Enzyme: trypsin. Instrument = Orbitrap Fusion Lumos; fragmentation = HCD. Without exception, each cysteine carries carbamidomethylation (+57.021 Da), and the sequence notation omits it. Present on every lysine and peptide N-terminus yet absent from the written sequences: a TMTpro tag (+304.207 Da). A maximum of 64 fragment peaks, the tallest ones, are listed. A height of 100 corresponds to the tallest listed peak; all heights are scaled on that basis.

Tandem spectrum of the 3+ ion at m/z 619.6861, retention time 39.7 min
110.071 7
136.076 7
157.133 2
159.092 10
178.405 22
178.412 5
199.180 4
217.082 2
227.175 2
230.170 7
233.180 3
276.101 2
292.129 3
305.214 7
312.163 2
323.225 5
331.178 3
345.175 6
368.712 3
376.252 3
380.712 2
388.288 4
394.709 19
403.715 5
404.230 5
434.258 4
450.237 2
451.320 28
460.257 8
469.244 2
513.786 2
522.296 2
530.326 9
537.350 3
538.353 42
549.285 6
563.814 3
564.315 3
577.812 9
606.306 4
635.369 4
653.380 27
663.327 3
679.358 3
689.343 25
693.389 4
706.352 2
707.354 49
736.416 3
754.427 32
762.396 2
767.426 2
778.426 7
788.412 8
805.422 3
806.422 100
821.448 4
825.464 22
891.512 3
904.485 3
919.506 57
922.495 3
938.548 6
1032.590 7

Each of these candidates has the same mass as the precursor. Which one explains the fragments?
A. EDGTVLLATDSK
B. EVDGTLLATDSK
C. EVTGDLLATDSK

EDGTVLLATDSK, listed as A. Ion types: b and y; matched: 13 for A, 10 for B and 10 for C.

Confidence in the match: 99%
Fragment annotation: 806.422 -> b5, 919.506 -> b6, 707.354 -> b4, 538.353 -> y2, 754.427 -> y4, 451.320 -> y1, 653.380 -> y3, 689.343 -> b4-H2O, 825.464 -> y5, 788.412 -> b5-H2O, 305.214 -> whole tag, 1032.590 -> b7, 778.426 -> a5, 549.285 -> b2, 938.548 -> y6, 404.230 -> y5-H2O^2, 199.180 -> internal LL-CO, 434.258 -> b1, 635.369 -> y3-H2O, 606.306 -> b3, 736.416 -> y4-H2O, 891.512 -> a6, 679.358 -> a4, 368.712 -> y4-H2O^2, 217.082 -> internal TD, 227.175 -> internal LL